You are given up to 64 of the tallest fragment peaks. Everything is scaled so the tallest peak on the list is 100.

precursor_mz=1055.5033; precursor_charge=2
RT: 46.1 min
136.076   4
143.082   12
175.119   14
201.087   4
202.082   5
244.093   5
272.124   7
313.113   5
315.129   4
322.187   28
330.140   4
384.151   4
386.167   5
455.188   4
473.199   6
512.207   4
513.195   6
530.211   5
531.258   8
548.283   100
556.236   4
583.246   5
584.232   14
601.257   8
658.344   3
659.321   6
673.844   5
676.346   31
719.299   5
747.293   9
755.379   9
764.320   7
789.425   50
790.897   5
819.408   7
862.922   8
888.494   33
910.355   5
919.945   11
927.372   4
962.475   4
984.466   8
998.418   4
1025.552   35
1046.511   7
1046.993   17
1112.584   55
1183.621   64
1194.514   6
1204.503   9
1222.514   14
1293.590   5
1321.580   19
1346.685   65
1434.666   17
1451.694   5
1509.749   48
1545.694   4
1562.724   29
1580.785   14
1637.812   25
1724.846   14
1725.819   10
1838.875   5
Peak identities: y4 548.28; y11 1346.69; y10 1183.62; y9 1112.58; y6 789.43; y12 1509.75; y8 1025.55; y7 888.49; y5 676.35; b15 1562.72; y2 322.19; y14 1637.81; b13 1321.58; b14 1434.67; precursor-NH3²⁺ 1046.99; y15 1724.85; y1 175.12; b12 1222.51; b7-NH3 584.23; y13 1580.79; b2 143.08; y16²⁺ 919.95; y12²⁺ 755.38; b8-NH3 747.29; b12-H2O 1204.50; b7 601.26; y15²⁺ 862.92; y4-NH3 531.26; y17²⁺ 984.47; b3 272.12; y14²⁺ 819.41; b8 764.32; a12 1194.51; b6-NH3 513.20; b5 473.20; y5-NH3 659.32; y11²⁺ 673.84; a13 1293.59; internal EN 244.09; b7-H2O 583.25; y16 1838.88; y13²⁺ 790.90; b9-NH3 910.36; b4 386.17; internal NS 202.08; internal NSGA 330.14; b5-H2O 455.19; b6-H2O 512.21; imm. Y 136.08; b10 998.42; b15-NH3 1545.69; internal AEN 315.13; internal AE 201.09
Peptide: AAENSGAYYASHVLQPEFR (0.99)
Modified residues: none
Calculated monoisotopic mass: 2108.9916 Da
Precursor mass error: +0.2 ppm
Cleavages seen: 16 of 18

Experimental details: Sample details: organism: Metallosphaera javensis; material: whole cells; treatment: none (host monoculture). The proteins underwent trypsin digestion. Acquisition details: instrument Orbitrap Exploris 480, fragmentation HCD.